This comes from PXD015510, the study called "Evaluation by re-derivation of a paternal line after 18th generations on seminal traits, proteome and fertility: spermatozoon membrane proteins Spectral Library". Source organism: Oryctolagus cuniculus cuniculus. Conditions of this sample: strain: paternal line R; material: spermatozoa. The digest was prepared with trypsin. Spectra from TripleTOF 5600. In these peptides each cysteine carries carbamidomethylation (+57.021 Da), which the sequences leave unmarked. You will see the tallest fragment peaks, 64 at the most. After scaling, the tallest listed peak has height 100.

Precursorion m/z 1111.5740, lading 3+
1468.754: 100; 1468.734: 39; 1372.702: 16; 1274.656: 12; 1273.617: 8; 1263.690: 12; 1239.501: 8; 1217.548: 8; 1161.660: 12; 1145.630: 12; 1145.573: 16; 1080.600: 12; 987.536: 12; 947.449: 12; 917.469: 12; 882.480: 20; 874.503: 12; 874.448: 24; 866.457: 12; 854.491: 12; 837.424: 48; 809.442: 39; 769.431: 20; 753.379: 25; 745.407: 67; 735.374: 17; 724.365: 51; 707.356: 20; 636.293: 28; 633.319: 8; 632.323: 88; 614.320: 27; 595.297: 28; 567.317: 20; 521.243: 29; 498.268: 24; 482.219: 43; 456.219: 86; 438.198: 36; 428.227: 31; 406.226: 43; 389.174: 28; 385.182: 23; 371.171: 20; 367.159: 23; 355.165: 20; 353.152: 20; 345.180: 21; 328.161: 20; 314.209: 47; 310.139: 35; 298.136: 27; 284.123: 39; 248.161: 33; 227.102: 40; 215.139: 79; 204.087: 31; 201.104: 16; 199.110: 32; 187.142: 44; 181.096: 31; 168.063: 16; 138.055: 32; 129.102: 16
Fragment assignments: y2 +TK = 248.16; y4 +GT = 406.23; y6 +PE = 632.32; y7 +L = 745.41; y8 +E = 874.45; y9 +I = 987.54; y12 +EGT = 1274.66; y14 +PP = 1468.75; b2 +TL = 215.14; b3 +V = 314.21; b8 = 882.48; b10 +PT = 1080.60; y1-18 = 129.10; y6-18 = 614.32; b11-18 = 1161.66; a2 = 187.14; int PEG = 284.12
Peptide call: TLVIPTEQPTVPAEGTTEPPEGTIELPEGTTK
Confidence: strong, 90%
Close rivals: none
Modified residues: none
Monoisotopic mass: 3331.6923 Da
Precursor error: +2.4 ppm
Explained intensity: 37%
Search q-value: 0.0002
From protein: Zonadhesin (ZAN, P57999)
Protein's organism: Oryctolagus cuniculus
Measured neutral mass: 3331.700 Da